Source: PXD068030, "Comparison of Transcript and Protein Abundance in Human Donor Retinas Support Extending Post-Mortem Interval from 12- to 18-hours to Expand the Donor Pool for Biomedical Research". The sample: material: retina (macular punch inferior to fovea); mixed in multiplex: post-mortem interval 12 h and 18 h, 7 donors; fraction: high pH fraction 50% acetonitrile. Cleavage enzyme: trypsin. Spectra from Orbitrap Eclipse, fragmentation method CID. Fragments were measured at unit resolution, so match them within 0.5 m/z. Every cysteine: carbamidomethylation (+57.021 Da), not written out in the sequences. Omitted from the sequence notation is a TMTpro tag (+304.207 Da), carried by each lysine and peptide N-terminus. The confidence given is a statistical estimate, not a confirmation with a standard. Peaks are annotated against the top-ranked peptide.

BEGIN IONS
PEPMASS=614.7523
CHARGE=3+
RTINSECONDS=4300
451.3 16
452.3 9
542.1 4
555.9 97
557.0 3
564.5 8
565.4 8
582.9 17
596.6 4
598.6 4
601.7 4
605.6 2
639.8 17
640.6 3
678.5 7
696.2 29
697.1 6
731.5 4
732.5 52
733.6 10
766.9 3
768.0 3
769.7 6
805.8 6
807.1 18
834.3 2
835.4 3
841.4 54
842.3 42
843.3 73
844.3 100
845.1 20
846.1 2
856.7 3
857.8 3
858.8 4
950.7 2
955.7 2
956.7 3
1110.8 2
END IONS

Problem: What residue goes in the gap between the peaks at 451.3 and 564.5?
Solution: The step is 113.2; leucine or isoleucine (L/I) has residue mass 113.1 and matches it.

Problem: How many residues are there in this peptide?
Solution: 8 residues in total.

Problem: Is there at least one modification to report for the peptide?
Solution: None.

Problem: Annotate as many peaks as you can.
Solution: 451.3 is y1, 564.5 is y2, 732.5 is y4, 582.9 is y5(2+), 696.2 is y7(2+), 678.5 is b3, 1110.8 is b4, 555.9 is b4(2+), 639.8 is y6(2+) or b6(2+), 733.6 is y4 isotope

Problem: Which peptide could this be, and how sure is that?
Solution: FILKPAIK
Probability: 0.99